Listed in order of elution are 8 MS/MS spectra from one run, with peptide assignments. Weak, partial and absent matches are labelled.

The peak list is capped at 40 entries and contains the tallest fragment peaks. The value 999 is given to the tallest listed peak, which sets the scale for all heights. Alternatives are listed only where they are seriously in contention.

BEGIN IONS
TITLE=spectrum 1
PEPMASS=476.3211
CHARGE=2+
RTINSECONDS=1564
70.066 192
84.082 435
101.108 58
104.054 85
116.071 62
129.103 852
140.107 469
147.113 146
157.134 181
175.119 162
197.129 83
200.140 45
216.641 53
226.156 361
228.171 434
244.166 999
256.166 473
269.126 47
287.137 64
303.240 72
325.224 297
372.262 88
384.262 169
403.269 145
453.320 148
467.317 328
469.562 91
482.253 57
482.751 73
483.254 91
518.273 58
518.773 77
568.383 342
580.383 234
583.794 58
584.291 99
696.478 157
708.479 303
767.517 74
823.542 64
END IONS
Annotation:
y1 147.11
y2 244.17
y3 372.26
y5 568.38
y6 696.48
y7 767.52
b2 256.17
b3 384.26
b5 580.38
b6 708.48
b7^2+ 403.27
y1-18 129.10
y2-18 226.16
y4-18 453.32
a1 157.13
a2 228.17
parent-18^2+ 467.32
internal-PV 197.13
internal-AK 200.14
internal-KPV 325.22
P immonium 70.07
K-17 immonium 84.08
K immonium 101.11
Peptide call: K[Propionyl]AKPVKPK [fairly confident]
Bond coverage: 6 of 7

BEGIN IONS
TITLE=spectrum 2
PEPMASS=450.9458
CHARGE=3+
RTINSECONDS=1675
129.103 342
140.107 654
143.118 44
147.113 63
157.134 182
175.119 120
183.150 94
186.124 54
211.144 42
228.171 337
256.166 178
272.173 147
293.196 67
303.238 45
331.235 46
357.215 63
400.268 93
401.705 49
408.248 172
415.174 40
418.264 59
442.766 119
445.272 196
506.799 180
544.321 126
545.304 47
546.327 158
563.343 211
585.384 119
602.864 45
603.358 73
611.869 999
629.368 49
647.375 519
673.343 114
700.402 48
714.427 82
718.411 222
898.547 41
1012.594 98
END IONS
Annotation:
y1 175.12
y2 272.17
y3 400.27
y5 585.38
y5^2+ 293.20
y6 714.43
y7 898.55
y8 1012.59
y8^2+ 506.80
y9^2+ 563.34
y10^2+ 611.87
y10^3+ 408.25
y10-18^2+ 602.86
y10-17^2+ 603.36
parent-17^3+ 445.27
internal-PL-28 183.15
internal-GK 186.12
internal-PL 211.14
Peptide call: KPLNK[Propionyl]EGKKPR [fairly confident]
Bond coverage: 9 of 10
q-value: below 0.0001

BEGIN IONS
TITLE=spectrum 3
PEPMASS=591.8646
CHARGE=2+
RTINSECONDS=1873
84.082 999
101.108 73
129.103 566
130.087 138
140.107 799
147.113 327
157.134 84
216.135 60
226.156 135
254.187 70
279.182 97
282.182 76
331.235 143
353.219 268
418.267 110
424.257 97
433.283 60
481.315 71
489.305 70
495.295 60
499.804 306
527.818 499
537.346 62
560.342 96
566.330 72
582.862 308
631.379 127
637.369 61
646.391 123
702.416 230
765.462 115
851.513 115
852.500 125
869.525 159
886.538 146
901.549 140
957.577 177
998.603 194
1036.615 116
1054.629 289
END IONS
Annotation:
y1 147.11
y2 331.24
y3 418.27
y4 489.31
y5 560.34
y6 631.38
y7 702.42
y8 886.54
y9 957.58
y10 1054.63
y10^2+ 527.82
b2 226.16
b4 481.32
b8 765.46
b9 852.50
b10 1036.62
y1-18 129.10
y1-17 130.09
b3-18 279.18
a1 101.11
parent-18^2+ 582.86
internal-PAK[Propionyl] 353.22
internal-PAK[Propionyl]A 424.26
internal-PAK[Propionyl]AA 495.30
internal-PAK[Propionyl]AAA 566.33
K-17 immonium 84.08
Peptide call: KPAK[Propionyl]AAAASK[Propionyl]K [fairly confident]
Bond coverage: 10 of 10
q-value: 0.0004

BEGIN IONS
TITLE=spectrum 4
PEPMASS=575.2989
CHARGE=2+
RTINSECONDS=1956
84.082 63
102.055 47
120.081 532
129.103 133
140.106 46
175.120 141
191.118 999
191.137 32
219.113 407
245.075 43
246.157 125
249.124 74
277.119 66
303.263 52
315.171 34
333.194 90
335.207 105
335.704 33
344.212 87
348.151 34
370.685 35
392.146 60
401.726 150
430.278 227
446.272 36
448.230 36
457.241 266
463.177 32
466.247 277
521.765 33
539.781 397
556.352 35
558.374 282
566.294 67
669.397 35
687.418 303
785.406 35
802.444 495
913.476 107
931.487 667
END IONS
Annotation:
y1 175.12
y2 246.16
y3 430.28
y4 558.37
y5 687.42
y5^2+ 344.21
y6 802.44
y6^2+ 401.73
y7 931.49
y7^2+ 466.25
y8^2+ 539.78
b2 219.11
y5-18^2+ 335.21
y7-18 913.48
y7-18^2+ 457.24
a2 191.12
parent-18^2+ 566.29
internal-ED 245.08
internal-FE-28 249.12
internal-FE 277.12
internal-FED 392.15
K-17 immonium 84.08
E immonium 102.06
F immonium 120.08
Peptide call: AFEDEKK[Propionyl]AR [fairly confident]
Bond coverage: 8 of 8
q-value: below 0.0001

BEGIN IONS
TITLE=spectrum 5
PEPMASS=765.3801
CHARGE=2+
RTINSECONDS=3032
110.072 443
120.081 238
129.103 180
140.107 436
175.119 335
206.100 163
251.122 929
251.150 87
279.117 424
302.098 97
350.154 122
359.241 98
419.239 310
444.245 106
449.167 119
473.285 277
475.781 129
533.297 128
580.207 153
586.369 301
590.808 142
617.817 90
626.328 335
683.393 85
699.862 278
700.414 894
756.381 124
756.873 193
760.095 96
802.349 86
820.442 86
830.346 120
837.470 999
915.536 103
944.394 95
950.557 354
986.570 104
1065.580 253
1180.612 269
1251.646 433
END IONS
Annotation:
y1 175.12
y2 359.24
y3 473.29
y4 586.37
y5 700.41
y6 837.47
y6^2+ 419.24
y7 950.56
y7^2+ 475.78
y8 1065.58
y8^2+ 533.30
y9 1180.61
y9^2+ 590.81
y10 1251.65
y10^2+ 626.33
y11^2+ 699.86
b2 279.12
b3 350.15
b5 580.21
b7 830.35
b8 944.39
y6-17 820.44
y10-17^2+ 617.82
a2 251.12
parent-18^2+ 756.38
parent-17^2+ 756.87
internal-LH 251.15
internal-ADD 302.10
internal-FADD 449.17
H immonium 110.07
F immonium 120.08
Peptide call: MFADDLHNLNK[Propionyl]R [fairly confident]
Bond coverage: 11 of 11
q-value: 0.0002

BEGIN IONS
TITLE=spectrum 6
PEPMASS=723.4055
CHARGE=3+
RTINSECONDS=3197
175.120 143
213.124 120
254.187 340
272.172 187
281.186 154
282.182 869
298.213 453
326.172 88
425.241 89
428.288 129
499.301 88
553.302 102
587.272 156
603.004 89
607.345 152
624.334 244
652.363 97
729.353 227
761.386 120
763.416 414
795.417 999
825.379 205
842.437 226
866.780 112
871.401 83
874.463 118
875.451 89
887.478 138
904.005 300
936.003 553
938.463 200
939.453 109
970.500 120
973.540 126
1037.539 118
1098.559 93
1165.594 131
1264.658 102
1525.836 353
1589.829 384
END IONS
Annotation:
y1 175.12
y4 587.27
y6 825.38
y7 938.46
y8 1037.54
y9 1165.59
y10 1264.66
y13 1589.83
y13^2+ 795.42
y14^2+ 887.48
y15^2+ 936.00
y15^3+ 624.33
b2 298.21
y6-64 761.39
y7-64 874.46
y8-64 973.54
y13-64 1525.84
y13-64^2+ 763.42
y15-64^2+ 904.01
b2-17 281.19
internal-K[Propionyl]P-28 254.19
internal-K[Propionyl]P 282.18
internal-PID 326.17
internal-PIDV 425.24
internal-PIDVQ 553.30
internal-PK[Propionyl]PID 607.35
internal-PIDVQV 652.36
Peptide call: LK[Propionyl]PK[Propionyl]PIDVQVITHHM[Oxidation]QR [fairly confident]
Bond coverage: 10 of 16
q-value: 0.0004

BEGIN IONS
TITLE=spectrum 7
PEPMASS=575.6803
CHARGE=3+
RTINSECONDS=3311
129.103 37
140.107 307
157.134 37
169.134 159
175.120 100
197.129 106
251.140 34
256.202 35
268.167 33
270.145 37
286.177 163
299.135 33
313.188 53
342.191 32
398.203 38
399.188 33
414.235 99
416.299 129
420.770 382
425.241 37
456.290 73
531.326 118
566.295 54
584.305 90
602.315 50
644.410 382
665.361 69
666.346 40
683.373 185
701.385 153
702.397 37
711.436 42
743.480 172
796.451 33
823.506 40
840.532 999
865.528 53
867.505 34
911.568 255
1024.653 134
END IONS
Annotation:
y1 175.12
y3 416.30
y4 531.33
y5 644.41
y6 743.48
y7 840.53
y7^2+ 420.77
y8 911.57
y8^2+ 456.29
y9 1024.65
b2 286.18
b3 414.24
b4^2+ 251.14
b5 602.32
b6 701.39
y7-17 823.51
y13-18^2+ 711.44
b2-18 268.17
b5-18 584.31
b6-18 683.37
b6-18^2+ 342.19
b7-18 796.45
internal-PV-28 169.13
internal-PV 197.13
internal-K[Propionyl]Q 313.19
internal-PVID 425.24
Peptide call: TK[Propionyl]QSTVLAPVIDLKR [fairly confident]
Bond coverage: 12 of 14
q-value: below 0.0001

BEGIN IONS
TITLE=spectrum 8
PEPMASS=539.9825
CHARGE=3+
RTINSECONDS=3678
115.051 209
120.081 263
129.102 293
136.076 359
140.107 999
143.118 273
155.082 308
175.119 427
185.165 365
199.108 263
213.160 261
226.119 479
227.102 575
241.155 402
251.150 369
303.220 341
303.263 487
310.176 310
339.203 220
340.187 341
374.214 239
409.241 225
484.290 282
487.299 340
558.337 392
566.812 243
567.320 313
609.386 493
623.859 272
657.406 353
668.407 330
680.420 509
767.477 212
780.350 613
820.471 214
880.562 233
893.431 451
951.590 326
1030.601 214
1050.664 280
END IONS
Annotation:
y4 484.29
y5 668.41
y6 767.48
y7 880.56
y8 951.59
y9 1050.66
b2 115.05
y1-18 129.10
Peptide call: GGNPELVALVK[Propionyl]HLSK [tentative]

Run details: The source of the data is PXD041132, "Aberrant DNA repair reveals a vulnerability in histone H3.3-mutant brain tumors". The sample is from Homo sapiens. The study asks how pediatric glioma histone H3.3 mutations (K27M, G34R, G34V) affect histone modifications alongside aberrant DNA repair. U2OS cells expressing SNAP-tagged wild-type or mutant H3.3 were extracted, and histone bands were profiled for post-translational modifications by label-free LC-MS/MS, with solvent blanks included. The sample: strain: U2OS; material: cells (histone gel bands from total extract). Digestion was done with trypsin. Instrument: Q Exactive HF (fragmentation by HCD).